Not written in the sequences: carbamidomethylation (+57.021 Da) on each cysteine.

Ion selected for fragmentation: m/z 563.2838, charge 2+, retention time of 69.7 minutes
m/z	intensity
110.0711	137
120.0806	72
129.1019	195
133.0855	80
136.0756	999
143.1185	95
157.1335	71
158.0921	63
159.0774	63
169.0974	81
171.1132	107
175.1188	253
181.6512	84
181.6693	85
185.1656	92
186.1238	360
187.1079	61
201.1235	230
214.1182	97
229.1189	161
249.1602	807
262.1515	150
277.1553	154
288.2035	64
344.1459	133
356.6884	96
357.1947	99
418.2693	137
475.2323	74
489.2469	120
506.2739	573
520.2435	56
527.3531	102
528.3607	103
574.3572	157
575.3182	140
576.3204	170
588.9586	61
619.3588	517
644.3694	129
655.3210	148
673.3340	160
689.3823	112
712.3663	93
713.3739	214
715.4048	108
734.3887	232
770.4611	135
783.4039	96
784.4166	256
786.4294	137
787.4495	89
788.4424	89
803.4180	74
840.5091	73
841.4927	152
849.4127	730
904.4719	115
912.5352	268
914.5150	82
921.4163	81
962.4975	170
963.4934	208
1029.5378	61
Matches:
* YLDDLPAYR | 99%
Elemental formula: C52H76N12O16 | Error: +2.5 ppm | Bonds covered: 6 of 8 | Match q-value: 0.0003 | From protein: R2-like ligand binding oxidase (nrdB, P9WH69) | Protein positions: 124-132 | Taxon: Mycobacterium tuberculosis
Peak labels: 175.1188 = y1; 506.2739 = y4; 619.3588 = y5; 734.3887 = y6; 849.4127 = y7; 962.4975 = y8; 277.1553 = b2; 158.0921 = y1-NH3; 489.2469 = y4-NH3; 249.1602 = a2; 169.0974 = int(PA); 201.1235 = int(LD-CO); 229.1189 = int(LD); 344.1459 = int(LDD); 136.0756 = imm(Y)

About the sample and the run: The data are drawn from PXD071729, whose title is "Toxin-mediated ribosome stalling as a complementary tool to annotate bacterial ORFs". Origin (species): Mycobacterium tuberculosis H37Rv. Peptides were generated by digestion with trypsin. MS used: Orbitrap Eclipse.